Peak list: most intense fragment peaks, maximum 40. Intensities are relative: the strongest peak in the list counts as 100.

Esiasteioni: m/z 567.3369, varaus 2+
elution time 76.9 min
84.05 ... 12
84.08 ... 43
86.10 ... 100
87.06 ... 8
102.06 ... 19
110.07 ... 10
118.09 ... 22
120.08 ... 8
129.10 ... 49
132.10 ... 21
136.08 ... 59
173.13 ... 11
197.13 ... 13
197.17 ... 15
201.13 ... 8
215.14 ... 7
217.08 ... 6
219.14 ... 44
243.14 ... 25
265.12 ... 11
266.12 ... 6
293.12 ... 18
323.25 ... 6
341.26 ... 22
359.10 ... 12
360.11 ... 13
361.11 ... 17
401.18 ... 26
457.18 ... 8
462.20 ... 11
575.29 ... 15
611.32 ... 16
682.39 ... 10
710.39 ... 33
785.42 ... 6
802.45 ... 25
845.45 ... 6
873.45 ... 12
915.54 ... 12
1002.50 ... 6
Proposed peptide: KVLPYSNITV, probability 90%
Chemical formula: C53H88N12O15 | Mass error: +8.8 ppm | Intensity explained: 49% | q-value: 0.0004 | Source protein: Msx2-interacting protein (SPEN, Q96T58) | Protein positions: 1293-1302 | Protein's organism: Homo sapiens
Annotated peaks:
84.08	K-NH3 immonium
86.10	L/I immonium
87.06	N immonium
118.09	y1
136.08	Y immonium
201.13	y2-H2O
219.14	y2
323.25	b3-H2O
341.26	b3
462.20	int(PYSN)
575.29	int(PYSNI)
785.42	b7-NH3
802.45	b7
915.54	b8

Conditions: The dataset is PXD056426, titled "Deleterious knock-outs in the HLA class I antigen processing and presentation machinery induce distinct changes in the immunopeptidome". The sample was taken from Homo sapiens. A protease was not used on the sample before the peptides were measured. Instrument: Q Exactive HF, HCD.